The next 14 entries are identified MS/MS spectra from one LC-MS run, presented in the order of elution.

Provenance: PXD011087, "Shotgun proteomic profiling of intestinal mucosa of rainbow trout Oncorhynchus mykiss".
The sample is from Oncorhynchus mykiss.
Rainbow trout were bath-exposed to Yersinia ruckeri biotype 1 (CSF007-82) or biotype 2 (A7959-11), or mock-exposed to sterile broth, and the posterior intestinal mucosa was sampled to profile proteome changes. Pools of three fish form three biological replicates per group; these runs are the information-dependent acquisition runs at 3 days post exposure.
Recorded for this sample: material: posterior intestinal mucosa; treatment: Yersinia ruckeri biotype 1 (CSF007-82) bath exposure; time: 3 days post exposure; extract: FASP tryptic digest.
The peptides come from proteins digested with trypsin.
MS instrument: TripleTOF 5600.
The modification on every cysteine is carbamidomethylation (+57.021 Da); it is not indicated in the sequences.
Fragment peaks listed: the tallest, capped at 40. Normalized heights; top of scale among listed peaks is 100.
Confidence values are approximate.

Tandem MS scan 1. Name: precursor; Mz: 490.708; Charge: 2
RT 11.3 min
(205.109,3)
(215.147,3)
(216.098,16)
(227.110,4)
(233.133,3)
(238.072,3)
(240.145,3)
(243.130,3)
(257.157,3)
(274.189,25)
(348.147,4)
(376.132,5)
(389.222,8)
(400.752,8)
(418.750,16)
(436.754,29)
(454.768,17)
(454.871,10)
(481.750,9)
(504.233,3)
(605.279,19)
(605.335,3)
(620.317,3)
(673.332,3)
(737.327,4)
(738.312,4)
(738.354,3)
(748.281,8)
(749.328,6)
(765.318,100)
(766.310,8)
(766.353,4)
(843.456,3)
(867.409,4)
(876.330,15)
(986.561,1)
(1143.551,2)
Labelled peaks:
y2 +VR 274.189
y4 +DD 504.233
y5 +T 605.279
y6 +C 765.318
b2 +SQ 216.098
b3 +C 376.132
y2-NH3 257.157
y6-NH3 748.281
Proposed peptide: SQCTDDVR 0.99
PTMs: only the fixed ones; Chemical formula: C36H61N13O17S; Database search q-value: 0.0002; Stretches of unproven order: S1-Q2, V7-R8

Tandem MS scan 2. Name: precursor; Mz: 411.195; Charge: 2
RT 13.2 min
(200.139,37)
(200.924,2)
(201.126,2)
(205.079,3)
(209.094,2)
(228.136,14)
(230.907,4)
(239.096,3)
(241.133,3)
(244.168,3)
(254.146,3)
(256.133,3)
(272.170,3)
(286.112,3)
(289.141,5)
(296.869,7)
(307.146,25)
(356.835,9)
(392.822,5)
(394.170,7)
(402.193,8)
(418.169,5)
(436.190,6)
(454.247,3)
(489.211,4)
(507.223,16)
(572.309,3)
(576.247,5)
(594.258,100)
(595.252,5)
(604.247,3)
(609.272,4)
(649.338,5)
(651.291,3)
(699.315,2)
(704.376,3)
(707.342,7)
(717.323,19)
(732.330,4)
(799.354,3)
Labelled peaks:
y2 +CK 307.146
y3 +E 436.190
y4 +A 507.223
y5 +S 594.258
y6 +L 707.342
b2 +NL 228.136
y4-H2O 489.211
y5-H2O 576.247
a2 200.139
p-H2O(2+) 402.193
internal LS 201.126
Proposed peptide: NLSAECK 0.99
PTMs: only the fixed ones; Chemical formula: C32H56N10O13S; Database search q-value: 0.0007; Stretches of unproven order: C6-K7

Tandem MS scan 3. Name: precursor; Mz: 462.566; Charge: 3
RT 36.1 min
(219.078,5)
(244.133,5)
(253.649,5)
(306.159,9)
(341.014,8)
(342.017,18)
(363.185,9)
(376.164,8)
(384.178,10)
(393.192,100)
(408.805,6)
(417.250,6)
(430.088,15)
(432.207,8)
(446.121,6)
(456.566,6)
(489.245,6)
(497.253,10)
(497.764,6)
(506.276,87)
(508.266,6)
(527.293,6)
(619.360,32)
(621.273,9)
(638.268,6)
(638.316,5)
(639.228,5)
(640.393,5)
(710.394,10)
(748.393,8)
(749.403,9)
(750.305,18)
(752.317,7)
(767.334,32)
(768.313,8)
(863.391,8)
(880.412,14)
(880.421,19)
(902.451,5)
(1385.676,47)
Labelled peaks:
y2 +MR 306.159
y3 +S 393.192
y4 +L 506.276
y5 +L 619.360
b6 767.334
b7 +L 880.412
b8(2+) +L 497.253
y3-NH3 376.164
y4-NH3 489.245
b6-NH3 750.305
b7-NH3 863.391
p-H2O(3+) 456.566
p 1385.676
internal SM 219.078
Proposed peptide: KNHEEELLSMR 0.98
PTMs: none; Chemical formula: C57H96N18O20S; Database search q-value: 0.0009; Stretches of unproven order: K1-E6, M10-R11

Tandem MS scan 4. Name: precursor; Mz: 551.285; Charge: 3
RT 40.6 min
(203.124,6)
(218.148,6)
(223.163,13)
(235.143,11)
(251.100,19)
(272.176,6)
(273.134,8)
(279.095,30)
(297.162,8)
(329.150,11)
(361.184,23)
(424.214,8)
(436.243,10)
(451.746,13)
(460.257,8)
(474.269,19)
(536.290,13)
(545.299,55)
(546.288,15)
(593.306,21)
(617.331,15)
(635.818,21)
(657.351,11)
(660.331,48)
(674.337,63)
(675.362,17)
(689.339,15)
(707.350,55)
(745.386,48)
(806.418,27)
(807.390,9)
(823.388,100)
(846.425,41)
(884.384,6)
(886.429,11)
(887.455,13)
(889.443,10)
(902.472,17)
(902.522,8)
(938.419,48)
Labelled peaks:
y2 +AK 218.148
y5 +DNV 546.288
y6 +A 617.331
y7 +G 674.337
y8 +A 745.386
y9 +T 846.425
b5 536.290
b6 +G 593.306
b7 +N 707.350
b8 +V 806.418
b7-H2O 689.339
b9-H2O 889.443
Proposed peptide: HIGDLGNVTAGADNVAK 0.99
PTMs: none; Chemical formula: C69H114N22O25; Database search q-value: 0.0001; Stretches of unproven order: H1-L5, D13-V15, A16-K17

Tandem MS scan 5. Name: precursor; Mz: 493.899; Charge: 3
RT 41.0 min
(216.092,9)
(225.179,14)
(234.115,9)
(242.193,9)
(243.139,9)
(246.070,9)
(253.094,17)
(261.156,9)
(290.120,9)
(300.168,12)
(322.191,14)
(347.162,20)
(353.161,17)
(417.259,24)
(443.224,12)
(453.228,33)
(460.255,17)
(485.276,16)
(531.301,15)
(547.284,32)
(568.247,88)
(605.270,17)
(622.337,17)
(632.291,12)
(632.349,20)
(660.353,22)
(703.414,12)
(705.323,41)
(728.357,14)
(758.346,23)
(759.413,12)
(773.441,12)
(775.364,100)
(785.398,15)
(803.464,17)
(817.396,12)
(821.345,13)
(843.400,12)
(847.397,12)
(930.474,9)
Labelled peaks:
y2 +FR 322.191
y3 +M 453.228
y4 +D 568.247
y5 +H 705.323
y5(2+) 353.161
b3 +RIF 417.259
b4 +N 531.301
b5 +E 660.353
b6 +D 775.364
b6-NH3 758.346
a2 242.193
a5 632.349
internal DH 253.094
Proposed peptide: RIFNEDHDMFR 0.99
PTMs: none; Chemical formula: C64H94N20O19S; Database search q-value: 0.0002; Stretches of unproven order: R1-F3, F10-R11

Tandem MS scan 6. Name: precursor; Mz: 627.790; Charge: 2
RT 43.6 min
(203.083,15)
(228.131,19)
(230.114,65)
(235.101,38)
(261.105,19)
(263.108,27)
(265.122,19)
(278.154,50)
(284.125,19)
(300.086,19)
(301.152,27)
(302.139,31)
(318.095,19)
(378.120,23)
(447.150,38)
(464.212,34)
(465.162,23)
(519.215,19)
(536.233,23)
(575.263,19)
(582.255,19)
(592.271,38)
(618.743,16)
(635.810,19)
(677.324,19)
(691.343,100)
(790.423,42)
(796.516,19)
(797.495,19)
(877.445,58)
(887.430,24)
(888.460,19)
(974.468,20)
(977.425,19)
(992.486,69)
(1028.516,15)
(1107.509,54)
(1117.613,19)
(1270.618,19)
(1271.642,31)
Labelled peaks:
y2 +MK 278.154
y4 +AD 464.212
y5 +Q 592.271
y6 +V 691.343
y7 +V 790.423
y8 +S 877.445
y9 +D 992.486
y10 +D 1107.509
b2 +FD 263.108
b4 +DS 465.162
b9 977.425
y9-H2O 974.468
b4-H2O 447.150
internal DDS-H2O 300.086
internal DDS 318.095
Proposed peptide: FDDSVVQADMK 0.99
PTMs: none; Chemical formula: C53H83N13O20S; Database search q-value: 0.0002; Stretches of unproven order: A8-D9, M10-K11

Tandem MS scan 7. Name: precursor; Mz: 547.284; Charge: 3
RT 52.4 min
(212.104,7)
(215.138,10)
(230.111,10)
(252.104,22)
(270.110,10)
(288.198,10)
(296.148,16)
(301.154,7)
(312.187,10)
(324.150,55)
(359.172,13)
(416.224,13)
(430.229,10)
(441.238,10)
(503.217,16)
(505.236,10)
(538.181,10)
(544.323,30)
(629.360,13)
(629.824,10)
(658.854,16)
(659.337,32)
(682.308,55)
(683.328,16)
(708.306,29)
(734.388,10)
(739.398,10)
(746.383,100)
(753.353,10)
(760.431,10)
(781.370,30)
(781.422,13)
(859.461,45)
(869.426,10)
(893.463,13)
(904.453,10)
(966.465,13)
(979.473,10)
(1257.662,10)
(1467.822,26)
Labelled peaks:
y5 544.323
y6 +D 659.337
y7 +S 746.383
y8 +I 859.461
y8(2+) 430.229
y12(2+) 658.854
b2 +HW 324.150
b5 +PFN 682.308
b6 +V 781.370
a2 296.148
internal PFN 359.172
Proposed peptide: HWPFNVISDSGRPK 0.90
PTMs: none; Chemical formula: C75H110N22O20; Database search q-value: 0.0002; Stretches of unproven order: H1-W2, P3-N5, S10-K14

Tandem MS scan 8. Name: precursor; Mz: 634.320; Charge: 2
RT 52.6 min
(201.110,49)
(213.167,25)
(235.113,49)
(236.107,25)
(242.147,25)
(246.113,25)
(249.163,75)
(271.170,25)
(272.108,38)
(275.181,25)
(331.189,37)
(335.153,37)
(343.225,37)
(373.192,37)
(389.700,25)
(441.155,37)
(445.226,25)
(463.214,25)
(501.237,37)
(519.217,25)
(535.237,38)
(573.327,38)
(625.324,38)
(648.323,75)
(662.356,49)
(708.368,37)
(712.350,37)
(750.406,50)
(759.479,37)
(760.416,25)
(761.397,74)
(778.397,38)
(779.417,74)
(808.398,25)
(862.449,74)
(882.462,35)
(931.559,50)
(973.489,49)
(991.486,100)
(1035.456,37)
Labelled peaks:
y2 +CR 335.153
y4 +AE 535.237
y5 +L 648.323
y6 +L 761.397
y7 +T 862.449
y8 +E 991.486
y8-H2O 973.489
a2 249.163
p-H2O(2+) 625.324
Proposed peptide: LYETLLAECR 0.99
PTMs: only the fixed ones; Chemical formula: C55H90N14O18S; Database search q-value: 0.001; Stretches of unproven order: L1-Y2, A7-E8, C9-R10

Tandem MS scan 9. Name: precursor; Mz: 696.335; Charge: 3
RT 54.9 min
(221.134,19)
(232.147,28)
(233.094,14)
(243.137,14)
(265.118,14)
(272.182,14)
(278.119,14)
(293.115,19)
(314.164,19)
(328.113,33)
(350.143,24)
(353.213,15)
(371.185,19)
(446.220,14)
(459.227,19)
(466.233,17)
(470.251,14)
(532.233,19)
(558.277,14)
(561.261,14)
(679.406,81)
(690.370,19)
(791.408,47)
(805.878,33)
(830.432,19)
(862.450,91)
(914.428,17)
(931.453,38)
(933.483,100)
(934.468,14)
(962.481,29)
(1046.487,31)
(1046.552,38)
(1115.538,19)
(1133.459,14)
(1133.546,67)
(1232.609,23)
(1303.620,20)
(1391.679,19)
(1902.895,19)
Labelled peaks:
y7 830.432
y8(2+) +T 466.233
y9 +D 1046.487
y10 +S 1133.546
y11 +V 1232.609
y12 +A 1303.620
y15(2+) +GYS 805.878
y17 +YE 1902.895
y10-H2O 1115.538
b4-H2O 459.227
Proposed peptide: ALYEGYSAVSDTGSHNFLR 0.90
PTMs: none; Chemical formula: C92H135N25O31; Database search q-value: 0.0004; Stretches of unproven order: A1-L2, Y3-E4, G5-S7, G13-R19

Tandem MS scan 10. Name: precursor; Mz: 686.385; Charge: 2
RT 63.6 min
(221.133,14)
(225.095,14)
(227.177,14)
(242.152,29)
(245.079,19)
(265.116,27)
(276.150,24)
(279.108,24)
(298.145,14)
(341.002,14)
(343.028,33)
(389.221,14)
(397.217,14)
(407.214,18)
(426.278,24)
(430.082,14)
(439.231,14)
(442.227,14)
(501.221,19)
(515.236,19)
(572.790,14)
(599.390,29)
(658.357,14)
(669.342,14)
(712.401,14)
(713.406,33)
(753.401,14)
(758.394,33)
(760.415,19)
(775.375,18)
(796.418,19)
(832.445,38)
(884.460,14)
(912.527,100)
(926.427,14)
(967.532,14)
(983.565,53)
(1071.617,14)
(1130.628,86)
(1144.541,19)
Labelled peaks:
y5 599.390
y8 +PTD 912.527
y9 +A 983.565
y10 +F 1130.628
b2 +IQ 242.152
b3 +F 389.221
b6 +APT 658.357
Proposed peptide: IQFAPTDLPLTR 0.90
PTMs: none; Chemical formula: C63H102N16O18; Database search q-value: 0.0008; Source protein: Acyltransferase (LOC110537460, A0A060WHC5); Stretches of unproven order: I1-Q2, P5-T6, L8-R12

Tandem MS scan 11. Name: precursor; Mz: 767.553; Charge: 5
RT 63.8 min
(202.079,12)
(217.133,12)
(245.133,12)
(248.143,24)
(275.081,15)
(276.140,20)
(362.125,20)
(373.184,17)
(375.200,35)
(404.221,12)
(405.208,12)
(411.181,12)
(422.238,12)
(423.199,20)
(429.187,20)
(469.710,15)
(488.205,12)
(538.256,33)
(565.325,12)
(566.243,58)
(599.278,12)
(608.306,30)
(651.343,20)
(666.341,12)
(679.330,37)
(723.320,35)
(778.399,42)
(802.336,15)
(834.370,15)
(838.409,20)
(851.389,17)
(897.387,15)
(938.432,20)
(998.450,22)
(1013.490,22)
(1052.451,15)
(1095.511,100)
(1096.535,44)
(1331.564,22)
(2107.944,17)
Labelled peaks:
y3 +QFK 422.238
y4(2+) +E 276.140
y5 +G 608.306
y6 +D 723.320
y7 +Q 851.389
y8 +F 998.450
y9 +P 1095.511
y18 2107.944
b4 429.187
b5 +H 566.243
b6 +I 679.330
b7 +V 778.399
b8 +C 938.432
b8(2+) 469.710
y3-NH3 405.208
y7-NH3 834.370
y14-H2O(2+) 838.409
b4-H2O 411.181
internal CN 275.081
internal PFQ 373.184
Proposed peptide: FSHGHIVCNSLSGGSWGDELKEGHFPFQDGEQFK 0.90
PTMs: only the fixed ones; Chemical formula: C171H241N47O53S; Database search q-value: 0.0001; Stretches of unproven order: F1-G4, N9-W16, G17-F25, Q32-K34

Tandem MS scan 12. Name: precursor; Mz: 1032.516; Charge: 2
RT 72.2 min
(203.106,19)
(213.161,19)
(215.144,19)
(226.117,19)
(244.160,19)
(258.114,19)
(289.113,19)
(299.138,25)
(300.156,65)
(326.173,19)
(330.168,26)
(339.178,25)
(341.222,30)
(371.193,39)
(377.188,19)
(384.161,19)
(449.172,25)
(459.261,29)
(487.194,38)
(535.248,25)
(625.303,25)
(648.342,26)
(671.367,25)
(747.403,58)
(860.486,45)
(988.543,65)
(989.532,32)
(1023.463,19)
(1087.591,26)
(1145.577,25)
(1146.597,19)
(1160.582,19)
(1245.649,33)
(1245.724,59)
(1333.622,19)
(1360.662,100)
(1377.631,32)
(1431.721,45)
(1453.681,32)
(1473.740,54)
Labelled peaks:
y5 535.248
y6 +L 648.342
y7 +V 747.403
y8 +I 860.486
y10 +GA 988.543
b3 +ALD 300.156
b4 +A 371.193
internal VGAI 341.222
Proposed peptide: ALDAFDADGTVGAIVLTGSDR 0.90
PTMs: none; Chemical formula: C88H142N24O33; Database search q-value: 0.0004; Source protein: Enoyl-CoA hydratase, mitochondrial (ECHM, C1BHA3); Stretches of unproven order: A1-D3, F5-V11, G12-A13, T17-R21

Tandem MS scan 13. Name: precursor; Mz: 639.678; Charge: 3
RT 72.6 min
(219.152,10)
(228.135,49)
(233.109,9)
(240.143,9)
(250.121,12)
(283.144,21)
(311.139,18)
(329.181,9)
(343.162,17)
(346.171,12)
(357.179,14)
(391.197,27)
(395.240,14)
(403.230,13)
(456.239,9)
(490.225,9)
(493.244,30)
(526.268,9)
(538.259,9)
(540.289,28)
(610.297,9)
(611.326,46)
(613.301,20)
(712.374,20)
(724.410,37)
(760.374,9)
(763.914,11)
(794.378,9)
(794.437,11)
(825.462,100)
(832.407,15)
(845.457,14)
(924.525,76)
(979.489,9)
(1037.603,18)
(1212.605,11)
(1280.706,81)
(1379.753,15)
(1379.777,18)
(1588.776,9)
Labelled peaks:
y3 +LDR 403.230
y4 +H 540.289
y5 +A 611.326
y6 +I 724.410
y7 +T 825.462
y8 +V 924.525
y9 +I 1037.603
y12 +GGE 1280.706
y13 +V 1379.753
y14(2+) +F 763.914
y15(2+) +Y 845.457
b2 +LN 228.135
b3 +Y 391.197
b4 +F 538.259
internal YF-CO 283.144
internal YF 311.139
internal VGGE 343.162
internal GGEI 357.179
Proposed peptide: LNYFVGGEIVTIAHLDR 0.99
PTMs: none; Chemical formula: C88H137N23O25; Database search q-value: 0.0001; Stretches of unproven order: L1-N2, G6-E8, L15-R17

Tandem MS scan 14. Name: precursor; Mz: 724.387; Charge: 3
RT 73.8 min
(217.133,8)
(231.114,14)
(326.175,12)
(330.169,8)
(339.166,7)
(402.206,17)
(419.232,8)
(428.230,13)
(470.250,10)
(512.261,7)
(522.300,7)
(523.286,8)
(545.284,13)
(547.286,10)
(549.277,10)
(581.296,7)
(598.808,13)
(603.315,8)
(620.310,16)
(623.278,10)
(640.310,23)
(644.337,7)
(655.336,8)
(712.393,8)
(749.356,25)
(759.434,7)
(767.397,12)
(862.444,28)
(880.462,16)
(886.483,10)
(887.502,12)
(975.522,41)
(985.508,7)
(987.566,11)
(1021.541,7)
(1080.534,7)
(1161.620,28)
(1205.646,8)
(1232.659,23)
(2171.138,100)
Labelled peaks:
y3 +PFR 419.232
y5 +SN 620.310
y6 +E 749.356
y7 +L 862.444
y8 +L 975.522
y10 +SV 1161.620
y11 +A 1232.659
b3 +RRD 428.230
b5 +PD 640.310
b7(2+) +LW 470.250
b9(2+) +AS 549.277
b10(2+) +V 598.808
y3-NH3 402.206
b5-NH3 623.278
b9-NH3 1080.534
b13-H2O(2+) 767.397
p 2171.138
Proposed peptide: RRDPDLWASVLLESNPFR 0.99
PTMs: none; Chemical formula: C97H151N29O28; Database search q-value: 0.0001; Stretches of unproven order: R1-D3, P4-D5, L6-W7, S14-N15, P16-R18